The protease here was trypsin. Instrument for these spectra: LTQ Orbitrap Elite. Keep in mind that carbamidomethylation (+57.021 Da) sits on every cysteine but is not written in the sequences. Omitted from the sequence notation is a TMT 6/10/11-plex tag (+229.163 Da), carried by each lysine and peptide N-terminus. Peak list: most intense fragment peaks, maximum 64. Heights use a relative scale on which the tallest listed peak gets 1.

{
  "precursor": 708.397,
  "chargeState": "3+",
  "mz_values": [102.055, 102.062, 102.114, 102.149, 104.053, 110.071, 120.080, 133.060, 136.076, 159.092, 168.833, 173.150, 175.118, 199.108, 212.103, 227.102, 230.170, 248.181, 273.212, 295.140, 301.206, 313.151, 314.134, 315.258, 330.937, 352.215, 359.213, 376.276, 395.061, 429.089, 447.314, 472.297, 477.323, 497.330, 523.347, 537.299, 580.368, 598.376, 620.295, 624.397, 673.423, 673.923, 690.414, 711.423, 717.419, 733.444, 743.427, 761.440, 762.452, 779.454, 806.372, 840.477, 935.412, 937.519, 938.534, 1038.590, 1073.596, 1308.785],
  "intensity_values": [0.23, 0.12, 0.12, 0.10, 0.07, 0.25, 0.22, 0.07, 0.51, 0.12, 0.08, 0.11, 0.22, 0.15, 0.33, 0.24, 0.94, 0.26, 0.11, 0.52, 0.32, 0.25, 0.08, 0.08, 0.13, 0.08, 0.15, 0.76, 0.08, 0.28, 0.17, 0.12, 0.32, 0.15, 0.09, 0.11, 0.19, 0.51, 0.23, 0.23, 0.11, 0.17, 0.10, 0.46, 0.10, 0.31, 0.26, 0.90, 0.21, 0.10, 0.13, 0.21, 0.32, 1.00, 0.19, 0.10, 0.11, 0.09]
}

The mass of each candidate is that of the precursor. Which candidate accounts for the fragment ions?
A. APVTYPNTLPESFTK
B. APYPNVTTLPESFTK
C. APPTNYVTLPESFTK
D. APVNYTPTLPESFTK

Candidate A, APVTYPNTLPESFTK. Count the b and y ions that match: 11 for A, 8 for B, 8 for C and 9 for D.

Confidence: 99%
Labelled peaks:
ion	m/z
y(6)	937.519
intact tag	230.170
b(5)	761.440
y(1)	376.276
PNT-H2O internal	295.140
imm Y	136.076
b(4)	598.376
y(4)	711.423
PN internal	212.103
b(1)	301.206
y(2)	477.323
a(5)	733.444
b(5)-H2O	743.427
PNT internal	313.151
PE internal	227.102
imm E	102.055
y(3)	624.397
imm F	120.080
y(5)	840.477
b(4)-H2O	580.368
b(3)	497.330
PE-CO internal	199.108
a(1)	273.212
b(8)	1073.596
PES internal	314.134